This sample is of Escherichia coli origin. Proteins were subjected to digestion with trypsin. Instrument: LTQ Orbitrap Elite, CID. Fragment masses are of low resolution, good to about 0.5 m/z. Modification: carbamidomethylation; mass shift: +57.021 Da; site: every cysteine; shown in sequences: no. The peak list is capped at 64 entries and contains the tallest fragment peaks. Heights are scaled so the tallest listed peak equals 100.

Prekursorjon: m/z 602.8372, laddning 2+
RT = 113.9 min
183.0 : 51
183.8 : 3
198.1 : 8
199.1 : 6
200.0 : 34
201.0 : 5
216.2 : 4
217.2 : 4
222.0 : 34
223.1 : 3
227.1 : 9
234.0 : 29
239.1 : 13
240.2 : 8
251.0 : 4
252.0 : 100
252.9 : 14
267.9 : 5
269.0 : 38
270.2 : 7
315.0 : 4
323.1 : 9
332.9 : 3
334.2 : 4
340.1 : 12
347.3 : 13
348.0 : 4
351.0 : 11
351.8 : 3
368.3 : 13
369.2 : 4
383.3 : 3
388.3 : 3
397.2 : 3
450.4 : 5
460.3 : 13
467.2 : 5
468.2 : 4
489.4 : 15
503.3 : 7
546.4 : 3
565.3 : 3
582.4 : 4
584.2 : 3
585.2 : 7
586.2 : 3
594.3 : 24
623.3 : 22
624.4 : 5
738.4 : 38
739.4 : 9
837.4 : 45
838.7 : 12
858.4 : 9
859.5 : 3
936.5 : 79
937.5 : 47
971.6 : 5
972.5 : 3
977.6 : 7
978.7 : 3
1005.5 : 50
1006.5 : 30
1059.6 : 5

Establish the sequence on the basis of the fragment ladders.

Given a precursor m/z of 602.8372 and a charge of 2+, the neutral mass equals 1203.660 Da.

y series (read from the C-terminus; start 19.018, water plus a proton):
y2 234.0: +215.0 = maybe K/Q + S, or N + T; order not shown
y3 347.3: +113.3 = L/I
y4 460.3: +113.0 = L/I
y5 623.3: +163.0 = Y
y6 738.4: +115.1 = D
y7 837.4: +99.0 = V
y8 936.5: +99.1 = V
y 1005.5: +69.0 = residues left unassigned
The gap from the last y ion to the whole peptide (MH+) is 199.2, which corresponds to maybe A + K/Q; order not shown

Beginning at a proton (1.007), read the b ions from the N-terminus:
b2 200.0: +199.0 = maybe A + K/Q; order not shown
b 269.0: +69.0 = residues left unassigned
b 368.3: +99.3 = V
b 467.2: +98.9 = V
b 858.4: +391.2 = residues left unassigned
b 971.6: +113.2 = L/I
Taking water and the last b ion from MH+ leaves 215.1 = maybe K/Q + S, or N + T; order not shown

From these steps alone: [gap 199.0][gap 69.0]VVDYLL[gap 215.0]. Leu and Ile weigh the same, so both are written L.

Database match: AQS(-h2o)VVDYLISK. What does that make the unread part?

Gap 199.0 -> AQ (199.096)
Gap 69.0 -> S(-h2o) (69.021)
Gap 215.0 -> SK (215.127)
Whole peptide: calculated 1203.650 Da, measured 1203.660.

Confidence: 90%
What each peak is:
234.0  y2
347.3  y3
460.3  y4
623.3  y5
738.4  y6
837.4  y7
936.5  y8
1005.5  y9
503.3  y9^2
200.0  b2
269.0  b3
368.3  b4
467.2  b5
858.4  b8
971.6  b9
216.2  y2-18
183.0  b2-17
251.0  b3-18
252.0  b3-17
351.0  b4-17
565.3  b6-17
369.2  b4 isotope
624.4  y5 isotope
739.4  y6 isotope
859.5  b8 isotope
937.5  y8 isotope
972.5  b9 isotope
1006.5  y9 isotope